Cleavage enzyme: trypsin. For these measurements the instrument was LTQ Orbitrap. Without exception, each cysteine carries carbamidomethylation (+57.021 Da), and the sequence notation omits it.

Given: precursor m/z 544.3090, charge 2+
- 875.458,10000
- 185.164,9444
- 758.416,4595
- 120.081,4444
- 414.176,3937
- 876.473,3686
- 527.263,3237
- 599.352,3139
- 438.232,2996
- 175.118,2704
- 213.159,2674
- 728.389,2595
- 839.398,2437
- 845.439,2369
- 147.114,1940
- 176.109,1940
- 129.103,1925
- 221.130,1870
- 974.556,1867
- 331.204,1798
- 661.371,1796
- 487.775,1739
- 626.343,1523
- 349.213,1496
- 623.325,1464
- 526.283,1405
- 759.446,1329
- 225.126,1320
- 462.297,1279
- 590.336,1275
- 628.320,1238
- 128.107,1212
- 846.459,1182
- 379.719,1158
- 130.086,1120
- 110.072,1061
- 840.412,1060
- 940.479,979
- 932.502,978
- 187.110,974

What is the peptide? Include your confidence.
LVFEHITTK
How sure: 0.99

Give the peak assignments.
y1 at 147.114, y3 at 349.213, y4 at 462.297, y5 at 599.352, y6 at 728.389, y7 at 875.458, y7(2+) at 438.232, y8(2+) at 487.775, b2 at 213.159, y1-H2O at 129.103, y1-NH3 at 130.086, y3-H2O at 331.204, a2 at 185.164, int(FEH) at 414.176, int(FEHI) at 527.263, imm(H) at 110.072, imm(F) at 120.081

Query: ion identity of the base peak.
That's y7 at m/z 875.458, in other words the last 7 residues (FEHITTK), charge 1+.

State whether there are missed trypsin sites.
No missed cleavages.